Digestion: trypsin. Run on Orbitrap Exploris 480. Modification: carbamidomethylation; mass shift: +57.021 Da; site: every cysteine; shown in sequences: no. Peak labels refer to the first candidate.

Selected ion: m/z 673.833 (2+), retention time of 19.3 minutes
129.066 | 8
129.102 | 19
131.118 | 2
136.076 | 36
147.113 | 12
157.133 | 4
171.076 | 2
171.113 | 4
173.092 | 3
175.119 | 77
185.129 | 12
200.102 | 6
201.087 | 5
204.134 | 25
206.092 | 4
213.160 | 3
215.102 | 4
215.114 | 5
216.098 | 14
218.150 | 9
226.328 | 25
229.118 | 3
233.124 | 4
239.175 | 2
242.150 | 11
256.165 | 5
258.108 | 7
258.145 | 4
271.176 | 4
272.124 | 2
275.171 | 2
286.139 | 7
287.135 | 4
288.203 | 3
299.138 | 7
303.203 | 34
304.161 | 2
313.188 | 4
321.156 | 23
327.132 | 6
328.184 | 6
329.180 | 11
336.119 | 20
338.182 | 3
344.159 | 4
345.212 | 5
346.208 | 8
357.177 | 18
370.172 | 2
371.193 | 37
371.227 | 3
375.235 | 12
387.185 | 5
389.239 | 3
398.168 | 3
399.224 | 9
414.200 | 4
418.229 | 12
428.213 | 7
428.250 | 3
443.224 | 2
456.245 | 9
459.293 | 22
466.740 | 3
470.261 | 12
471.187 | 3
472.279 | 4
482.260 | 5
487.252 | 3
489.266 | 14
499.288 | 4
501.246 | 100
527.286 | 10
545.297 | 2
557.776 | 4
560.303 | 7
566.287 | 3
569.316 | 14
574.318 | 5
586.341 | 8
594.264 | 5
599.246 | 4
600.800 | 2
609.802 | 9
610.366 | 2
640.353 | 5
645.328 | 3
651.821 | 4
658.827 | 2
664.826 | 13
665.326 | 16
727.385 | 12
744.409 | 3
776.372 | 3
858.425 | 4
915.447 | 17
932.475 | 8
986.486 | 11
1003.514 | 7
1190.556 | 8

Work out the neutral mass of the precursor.
The neutral mass is 1345.651 Da, from (m/z − 1.00728) × 2.

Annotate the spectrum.
175.119 -> y1 | 915.447 -> y9-NH3 | 665.326 -> parent-NH3++ | 216.098 -> b3 | 569.316 -> y5-NH3 | 664.826 -> parent-H2O++ | 727.385 -> y7-NH3 | 986.486 -> y10-NH3 | 609.802 -> y12++ | 586.341 -> y5 | 129.066 -> b2 | 932.475 -> y9 | 1003.514 -> y10 | 327.132 -> b4-NH3 | 640.353 -> y6-NH3 | 344.159 -> b4 | 557.776 -> y11-NH3++ | 858.425 -> y8-NH3 | 287.135 -> internal ASQ | 744.409 -> y7 | 566.287 -> y11++ | 466.740 -> y9++ | 645.328 -> y13++ | 398.168 -> b5-NH3 | 600.800 -> y12-H2O++

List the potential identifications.
GASQAGMSAPGTRR
Probability: 0.99

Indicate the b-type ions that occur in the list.
b2, b3 and b4.